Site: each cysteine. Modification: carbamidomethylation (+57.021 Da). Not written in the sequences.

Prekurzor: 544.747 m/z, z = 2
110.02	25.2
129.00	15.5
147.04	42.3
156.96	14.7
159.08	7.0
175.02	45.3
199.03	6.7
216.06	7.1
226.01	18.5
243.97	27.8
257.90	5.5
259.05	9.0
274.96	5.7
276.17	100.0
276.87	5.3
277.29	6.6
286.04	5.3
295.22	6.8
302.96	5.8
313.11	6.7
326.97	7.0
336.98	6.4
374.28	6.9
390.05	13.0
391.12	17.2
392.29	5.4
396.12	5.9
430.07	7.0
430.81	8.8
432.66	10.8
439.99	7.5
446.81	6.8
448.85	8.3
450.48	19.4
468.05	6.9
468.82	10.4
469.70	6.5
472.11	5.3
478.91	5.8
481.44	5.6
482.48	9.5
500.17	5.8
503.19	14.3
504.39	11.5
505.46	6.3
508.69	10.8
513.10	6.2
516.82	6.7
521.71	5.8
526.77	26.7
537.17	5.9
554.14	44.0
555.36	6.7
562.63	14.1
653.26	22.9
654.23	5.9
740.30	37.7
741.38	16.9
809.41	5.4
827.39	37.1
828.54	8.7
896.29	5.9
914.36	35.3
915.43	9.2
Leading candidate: SSSSSVYDTR [almost certain]
Modified residues: none
Molecular formula: C43H69N13O20
Calculated mass: 1087.4782 Da
Matched intensity: 56%
Marked peaks: 147.04 a2 | 156.96 b2-H2O | 175.02 y1 or b2 | 243.97 b3-H2O | 259.05 y2-NH3 | 276.17 y2 | 391.12 y3 | 392.29 y3 isotope | 448.85 y8-H2O++ | 537.17 y4-NH3 | 554.14 y4 | 653.26 y5 | 654.23 y5 isotope | 740.30 y6 | 741.38 y6 isotope | 809.41 y7-H2O | 827.39 y7 | 828.54 y7 isotope | 914.36 y8 | 915.43 y8 isotope

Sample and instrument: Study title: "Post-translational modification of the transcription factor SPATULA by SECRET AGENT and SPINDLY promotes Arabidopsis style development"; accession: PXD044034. The sample analysed here came from Arabidopsis thaliana. Sample details: material: inflorescence. Proteins were subjected to digestion with trypsin. The peptide ions were fragmented by HCD; the mass spectrometer was Orbitrap Fusion. Fragments were measured at unit resolution, so match them within 0.5 m/z.